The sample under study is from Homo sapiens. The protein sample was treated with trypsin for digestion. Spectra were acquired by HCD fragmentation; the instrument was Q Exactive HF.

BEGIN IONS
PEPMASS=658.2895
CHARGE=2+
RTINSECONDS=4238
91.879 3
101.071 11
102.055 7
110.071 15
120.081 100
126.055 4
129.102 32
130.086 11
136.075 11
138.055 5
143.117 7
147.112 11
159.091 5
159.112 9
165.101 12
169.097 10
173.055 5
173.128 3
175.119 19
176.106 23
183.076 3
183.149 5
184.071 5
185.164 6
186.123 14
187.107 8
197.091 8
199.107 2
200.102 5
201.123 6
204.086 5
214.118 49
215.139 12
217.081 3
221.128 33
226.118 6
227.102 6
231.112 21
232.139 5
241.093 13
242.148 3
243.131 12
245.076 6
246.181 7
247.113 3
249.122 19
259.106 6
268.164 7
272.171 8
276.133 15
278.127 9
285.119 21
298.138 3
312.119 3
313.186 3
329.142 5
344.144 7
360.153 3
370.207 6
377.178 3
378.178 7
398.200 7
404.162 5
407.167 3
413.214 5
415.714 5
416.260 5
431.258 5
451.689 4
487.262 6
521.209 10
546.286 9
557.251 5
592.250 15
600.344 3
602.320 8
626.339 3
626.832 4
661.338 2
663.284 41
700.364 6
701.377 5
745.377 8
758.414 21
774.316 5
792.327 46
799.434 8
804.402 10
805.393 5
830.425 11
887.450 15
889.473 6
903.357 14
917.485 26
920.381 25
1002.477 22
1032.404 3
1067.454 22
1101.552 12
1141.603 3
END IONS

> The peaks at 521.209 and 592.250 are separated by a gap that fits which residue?
The gap is 71.041, which matches alanine (A), residue mass 71.037.

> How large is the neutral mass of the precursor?
1314.564 Da, which is the difference m/z − 1.00728 multiplied by 2.

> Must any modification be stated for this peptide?
No modification to report.

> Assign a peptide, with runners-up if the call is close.
#1 FTFQEAANECR	0.99

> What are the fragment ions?
101.071: immonium Q, 102.055: immonium E, 120.081: immonium F, 175.119: y1, 221.128: a2, 231.112: b2-18, 249.122: b2, 278.127: y2, 329.142: int QEA, 377.178: int TFQ, 378.178: b3-18, 407.167: y3, 451.689: y8-18^2+, 521.209: y4, 592.250: y5, 663.284: y6, 774.316: y7-18, 792.327: y7, 903.357: y8-17, 920.381: y8, 1067.454: y9